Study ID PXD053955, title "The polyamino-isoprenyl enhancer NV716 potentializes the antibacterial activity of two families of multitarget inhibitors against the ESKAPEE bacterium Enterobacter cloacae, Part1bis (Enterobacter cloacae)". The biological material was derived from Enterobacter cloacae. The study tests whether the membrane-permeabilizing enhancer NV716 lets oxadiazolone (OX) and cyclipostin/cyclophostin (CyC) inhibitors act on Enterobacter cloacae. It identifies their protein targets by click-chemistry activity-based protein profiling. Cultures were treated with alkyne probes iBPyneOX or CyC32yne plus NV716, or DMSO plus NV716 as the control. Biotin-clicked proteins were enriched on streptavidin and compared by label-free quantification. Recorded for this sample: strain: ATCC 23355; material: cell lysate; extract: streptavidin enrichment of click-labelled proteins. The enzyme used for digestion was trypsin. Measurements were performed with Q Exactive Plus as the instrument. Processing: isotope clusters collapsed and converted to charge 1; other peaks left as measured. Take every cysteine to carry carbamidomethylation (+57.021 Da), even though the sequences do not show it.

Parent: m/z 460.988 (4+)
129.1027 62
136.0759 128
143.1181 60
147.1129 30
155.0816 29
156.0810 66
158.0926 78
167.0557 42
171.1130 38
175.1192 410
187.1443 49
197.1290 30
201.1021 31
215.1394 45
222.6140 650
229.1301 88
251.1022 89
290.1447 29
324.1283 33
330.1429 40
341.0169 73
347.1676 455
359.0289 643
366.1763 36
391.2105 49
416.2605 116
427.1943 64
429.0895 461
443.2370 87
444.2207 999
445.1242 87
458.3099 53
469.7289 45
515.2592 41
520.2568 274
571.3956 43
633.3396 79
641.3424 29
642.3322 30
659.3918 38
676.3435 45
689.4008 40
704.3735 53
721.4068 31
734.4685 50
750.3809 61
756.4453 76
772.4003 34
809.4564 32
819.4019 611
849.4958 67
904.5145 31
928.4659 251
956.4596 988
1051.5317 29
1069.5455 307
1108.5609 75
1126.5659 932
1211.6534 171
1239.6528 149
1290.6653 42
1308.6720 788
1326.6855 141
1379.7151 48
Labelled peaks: y1+ +R at 175.12, y2+ +D at 290.14, y3+ +G at 347.17, y4+ +P at 444.22, y4++ at 222.61, y5+ +A at 515.26, y8+ +GLS at 772.40, b3+ +RYA at 391.21, b4+ +E at 520.26, b5+ +I at 633.34, b6+ +A at 704.37, b7+ +D at 819.40, b8+ +H at 956.46, b9+ +L at 1069.55, b10+ +G at 1126.57, b11+ +L at 1239.65, b12+ +S at 1326.69, y1-NH3+ at 158.09, y3-NH3+ at 330.14, y4-NH3+ at 427.19, b8-H2O++ at 469.73, b9-H2O+ at 1051.53, b10-H2O+ at 1108.56, b12-H2O+ at 1308.67, b13-H2O+ at 1379.72, a8+ at 928.47, a11+ at 1211.65, LG-CO internal at 143.12, PG internal at 155.08, LG internal at 171.11, ADH internal at 324.13, DHL internal at 366.18, immonium Y at 136.08
Shortlist:
* RYAEIADHLGLSAPGDR | 0.99
Mods: none
Elemental formula: C79H125N25O26
Calculated mass: 1839.9228 Da
Share of listed intensity explained: 75%
Bond coverage: 14 of 16
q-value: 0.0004
Order taken from the database: R1-A3